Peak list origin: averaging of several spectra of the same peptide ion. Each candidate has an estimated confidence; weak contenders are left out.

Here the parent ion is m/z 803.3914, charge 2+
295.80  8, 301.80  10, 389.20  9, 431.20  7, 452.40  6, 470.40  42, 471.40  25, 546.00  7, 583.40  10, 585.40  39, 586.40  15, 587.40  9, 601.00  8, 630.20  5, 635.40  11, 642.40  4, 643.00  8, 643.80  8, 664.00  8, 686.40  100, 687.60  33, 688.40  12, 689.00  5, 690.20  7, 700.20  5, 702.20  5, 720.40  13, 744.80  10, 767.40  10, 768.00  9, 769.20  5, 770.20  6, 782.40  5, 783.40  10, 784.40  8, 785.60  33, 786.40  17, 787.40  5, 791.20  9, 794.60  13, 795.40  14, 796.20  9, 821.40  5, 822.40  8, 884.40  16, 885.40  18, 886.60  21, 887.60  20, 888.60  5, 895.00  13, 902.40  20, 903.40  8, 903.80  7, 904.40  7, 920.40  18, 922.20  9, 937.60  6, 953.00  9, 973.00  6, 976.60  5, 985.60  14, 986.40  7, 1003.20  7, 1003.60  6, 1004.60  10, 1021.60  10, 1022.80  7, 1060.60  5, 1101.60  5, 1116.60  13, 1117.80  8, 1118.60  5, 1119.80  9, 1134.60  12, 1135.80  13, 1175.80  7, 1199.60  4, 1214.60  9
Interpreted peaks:
y3 389.20
y5 585.40
y6 686.40
y7 785.60
y8 886.60
y10 1060.60
y11 1175.80
b3 431.20
b6 720.40
b7 821.40
b8 920.40
b9 1021.60
y4-H2O 470.40
b6-H2O 702.20
b8-H2O 902.40
b11-H2O 1199.60
p-H2O²⁺ 794.60
y5 M+1 586.40
y6 M+1 687.60
y7 M+1 786.40
b8-H2O M+1 903.40
Top candidate: WDEDSSTVTPVTLR, confident, 99%
Chemical formula: C69H108N18O26; Intensity explained: 45%; Stretches of unproven order: W1-E3, P10-V11, T12-R14

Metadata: organism=Danio rerio. Spectra were acquired by CID fragmentation. Fragment masses are of low resolution, good to about 0.5 m/z.